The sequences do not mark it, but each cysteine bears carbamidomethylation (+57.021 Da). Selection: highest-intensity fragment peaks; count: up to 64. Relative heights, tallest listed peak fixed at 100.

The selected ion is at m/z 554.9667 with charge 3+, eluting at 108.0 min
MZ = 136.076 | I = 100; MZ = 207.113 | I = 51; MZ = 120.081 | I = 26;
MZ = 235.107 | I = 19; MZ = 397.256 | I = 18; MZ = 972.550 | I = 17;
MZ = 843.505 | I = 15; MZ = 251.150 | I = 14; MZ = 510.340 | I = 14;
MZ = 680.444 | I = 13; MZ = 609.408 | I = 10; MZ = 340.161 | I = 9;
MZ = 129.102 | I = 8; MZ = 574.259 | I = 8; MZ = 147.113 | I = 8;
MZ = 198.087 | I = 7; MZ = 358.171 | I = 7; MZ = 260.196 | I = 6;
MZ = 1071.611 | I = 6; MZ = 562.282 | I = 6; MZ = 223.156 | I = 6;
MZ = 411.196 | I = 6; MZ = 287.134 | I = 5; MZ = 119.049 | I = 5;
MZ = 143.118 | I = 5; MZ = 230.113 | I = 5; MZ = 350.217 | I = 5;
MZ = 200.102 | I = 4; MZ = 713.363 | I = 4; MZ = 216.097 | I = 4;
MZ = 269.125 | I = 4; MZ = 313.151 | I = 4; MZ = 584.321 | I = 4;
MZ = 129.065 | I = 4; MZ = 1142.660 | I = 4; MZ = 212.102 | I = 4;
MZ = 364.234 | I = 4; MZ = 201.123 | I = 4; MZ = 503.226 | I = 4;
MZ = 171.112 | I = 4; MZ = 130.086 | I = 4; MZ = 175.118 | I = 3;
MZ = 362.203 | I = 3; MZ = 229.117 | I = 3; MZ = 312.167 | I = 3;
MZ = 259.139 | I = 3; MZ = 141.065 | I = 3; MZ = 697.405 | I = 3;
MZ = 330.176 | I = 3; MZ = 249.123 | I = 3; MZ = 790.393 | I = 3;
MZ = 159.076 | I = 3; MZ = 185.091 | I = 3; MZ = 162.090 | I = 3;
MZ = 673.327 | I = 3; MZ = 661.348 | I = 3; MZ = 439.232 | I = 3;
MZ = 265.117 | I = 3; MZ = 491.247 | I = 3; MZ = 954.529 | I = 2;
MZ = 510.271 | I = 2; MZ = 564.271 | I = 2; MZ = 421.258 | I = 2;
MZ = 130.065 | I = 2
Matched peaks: 129.07 -> internal AG | 129.10 -> y1-H2O | 130.09 -> y1-NH3 | 136.08 -> imm Y | 141.07 -> internal GT-H2O | 143.12 -> internal AV-CO | 147.11 -> y1 | 159.08 -> internal GT | 171.11 -> internal AV | 198.09 -> internal GTG-H2O | 200.10 -> internal GAA | 201.12 -> internal VE-CO | 207.11 -> a2 | 212.10 -> internal AGT-H2O | 216.10 -> internal GTG | 223.16 -> internal LH-CO | 229.12 -> internal VE | 230.11 -> internal AGT | 235.11 -> b2 | 251.15 -> internal LH | 260.20 -> y2 | 287.13 -> internal AGTG | 350.22 -> internal VLH | 364.23 -> internal LHL | 397.26 -> y3 | 421.26 -> internal AVLH | 503.23 -> b6-H2O | 510.34 -> y4 | 574.26 -> b7-H2O | 609.41 -> y5 | 673.33 -> b8-H2O | 680.44 -> y6 | 843.51 -> y7 | 972.55 -> y8 | 1071.61 -> y9 | 1142.66 -> y10
Suggested sequence: YAGTGAAVEYAVLHLK
Confidence: 0.99
Elemental formula: C77H119N19O22; Matched intensity: 76%; Bonds covered: 11 of 15; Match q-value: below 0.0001; Neutral mass: 1661.878 Da

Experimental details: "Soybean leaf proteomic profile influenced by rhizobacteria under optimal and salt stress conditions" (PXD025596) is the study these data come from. The biological material was derived from Glycine max. Sample details: material: leaf; setting: growth chamber, vermiculite; time: 28 days after planting. Digestion: trypsin. Which instrument? Q Exactive HF.